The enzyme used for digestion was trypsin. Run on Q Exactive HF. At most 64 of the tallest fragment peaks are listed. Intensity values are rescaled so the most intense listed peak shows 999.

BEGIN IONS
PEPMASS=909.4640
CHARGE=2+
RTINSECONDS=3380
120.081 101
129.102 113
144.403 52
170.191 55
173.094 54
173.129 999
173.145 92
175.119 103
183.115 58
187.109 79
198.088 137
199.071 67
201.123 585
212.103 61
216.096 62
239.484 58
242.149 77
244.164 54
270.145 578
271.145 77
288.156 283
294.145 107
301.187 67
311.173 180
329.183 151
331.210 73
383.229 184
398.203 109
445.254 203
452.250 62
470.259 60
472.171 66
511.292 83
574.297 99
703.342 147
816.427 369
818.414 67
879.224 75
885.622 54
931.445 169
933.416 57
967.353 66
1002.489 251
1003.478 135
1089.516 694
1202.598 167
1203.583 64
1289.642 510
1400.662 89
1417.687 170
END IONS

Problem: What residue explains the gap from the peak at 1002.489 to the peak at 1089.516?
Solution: Gap: 87.027 | Match: serine (S) | Residue mass: 87.032

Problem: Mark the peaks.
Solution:
- a2, 173.129
- y10, 1089.516
- b2, 201.123
- b3-H2O, 270.145
- y12, 1289.642
- y7, 816.427
- b3, 288.156
- y9, 1002.489
- y4, 445.254
- b4-H2O, 383.229
- int. SIQ-H2O, 311.173
- y13, 1417.687
- y8, 931.445
- y11, 1202.598
- int. SIQ, 329.183
- y6, 703.342
- int. QS-H2O, 198.088
- y1, 175.119
- y5, 574.297
- y13-NH3, 1400.662
- b5-H2O, 511.292
- int. VS, 187.109
- int. IQ, 242.149
- y3, 331.210
- int. QS, 216.096
- b2-H2O, 183.115

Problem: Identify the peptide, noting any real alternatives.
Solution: TVSIQSISADIEENGVR 99%

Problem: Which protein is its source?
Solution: Cell division control protein 3 (IFM46972_07183, A0A8H3RZB2, Aspergillus udagawae), residues 195 to 211; the same sequence is also encoded elsewhere (other genes: 6).